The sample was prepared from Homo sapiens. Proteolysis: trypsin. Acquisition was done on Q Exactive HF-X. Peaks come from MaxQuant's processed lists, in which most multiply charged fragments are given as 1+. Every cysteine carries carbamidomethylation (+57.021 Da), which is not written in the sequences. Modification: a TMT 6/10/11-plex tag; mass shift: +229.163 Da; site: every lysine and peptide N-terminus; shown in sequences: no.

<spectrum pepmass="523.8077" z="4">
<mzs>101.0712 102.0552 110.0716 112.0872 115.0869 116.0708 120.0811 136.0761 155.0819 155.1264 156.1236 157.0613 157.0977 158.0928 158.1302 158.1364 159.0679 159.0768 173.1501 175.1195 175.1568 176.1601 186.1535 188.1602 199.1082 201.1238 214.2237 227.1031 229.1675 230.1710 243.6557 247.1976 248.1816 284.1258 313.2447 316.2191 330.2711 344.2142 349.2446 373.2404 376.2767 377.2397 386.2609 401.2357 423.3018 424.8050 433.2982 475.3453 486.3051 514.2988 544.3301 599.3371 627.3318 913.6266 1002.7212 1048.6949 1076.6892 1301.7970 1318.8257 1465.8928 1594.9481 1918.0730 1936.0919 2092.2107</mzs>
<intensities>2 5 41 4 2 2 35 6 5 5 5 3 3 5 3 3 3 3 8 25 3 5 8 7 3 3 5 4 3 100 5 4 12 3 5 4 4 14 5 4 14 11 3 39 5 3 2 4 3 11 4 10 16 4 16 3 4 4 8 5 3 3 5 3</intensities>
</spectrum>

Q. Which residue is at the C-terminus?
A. R = arginine.

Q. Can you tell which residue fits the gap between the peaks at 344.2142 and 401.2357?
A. A residue mass of 57.0215, that of glycine (G), matches the observed gap of 57.0215.

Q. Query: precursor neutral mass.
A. Subtract 1.00728 from the m/z and multiply the result by 4: 2091.202 Da.

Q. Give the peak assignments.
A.
102.0552  imm(E)
112.0872  imm(R-NH3)
120.0811  imm(F)
158.0928  y(1)-NH3
175.1195  y(1)
230.1710  cleaved tag
284.1258  int. GPE
316.2191  a(1)
344.2142  b(1)
373.2404  a(2)
401.2357  b(2)
599.3371  a(4)
627.3318  b(4)
1002.7212  y(4)
1301.7970  y(7)-NH3
1318.8257  y(7)
1465.8928  y(8)
1594.9481  y(9)
2092.2107  prec

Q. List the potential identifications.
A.
  NGPEFSNDIKKR | firm

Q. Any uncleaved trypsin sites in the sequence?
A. The enzyme failed to cut after K10 and K11, giving a count of 2.

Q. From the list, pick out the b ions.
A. b1, b2 and b4.

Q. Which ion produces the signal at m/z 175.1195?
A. m/z 175.1195 = y(1); the last residue (R), charge 1+.